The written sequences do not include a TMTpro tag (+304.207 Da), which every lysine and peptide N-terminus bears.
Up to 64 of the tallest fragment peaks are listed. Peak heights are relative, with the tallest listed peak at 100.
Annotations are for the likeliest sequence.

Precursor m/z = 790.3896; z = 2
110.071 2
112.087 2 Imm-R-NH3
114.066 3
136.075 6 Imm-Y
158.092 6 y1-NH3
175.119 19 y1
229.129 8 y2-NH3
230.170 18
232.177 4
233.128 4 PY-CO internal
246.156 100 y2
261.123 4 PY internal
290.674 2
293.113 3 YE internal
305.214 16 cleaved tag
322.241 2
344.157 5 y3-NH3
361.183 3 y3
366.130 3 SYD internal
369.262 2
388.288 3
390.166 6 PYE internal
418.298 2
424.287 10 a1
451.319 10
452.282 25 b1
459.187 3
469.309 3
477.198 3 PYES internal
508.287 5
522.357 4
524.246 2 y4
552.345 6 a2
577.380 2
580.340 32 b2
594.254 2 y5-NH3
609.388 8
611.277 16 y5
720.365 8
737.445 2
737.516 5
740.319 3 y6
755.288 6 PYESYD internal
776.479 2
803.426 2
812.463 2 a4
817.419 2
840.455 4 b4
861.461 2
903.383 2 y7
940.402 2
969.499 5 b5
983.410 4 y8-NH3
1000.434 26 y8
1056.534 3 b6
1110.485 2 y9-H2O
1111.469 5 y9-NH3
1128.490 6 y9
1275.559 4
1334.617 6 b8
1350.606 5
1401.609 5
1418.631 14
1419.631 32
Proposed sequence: FQPYESYDAR [99%]
Modifications: only the fixed ones
Molecular formula: C66[13C]7H103N15[15N]2O22
Precursor mass error: +0.5 ppm
Cleavages seen: 9 of 9
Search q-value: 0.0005
Source protein: A-kinase anchor protein 8 (Akap8, Q9DBR0)
Residues: 128-137
Organism: Mus musculus
Precursor neutral mass: 1578.765 Da
Order not fixed by the main ion series: none

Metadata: organism=Mus musculus. The sample: strain: C57BL/6J; genotype: wild type; mixed in run: ages 6, 15, 24 and 30 months. The digestion used trypsin. Recorded on Orbitrap Fusion Lumos.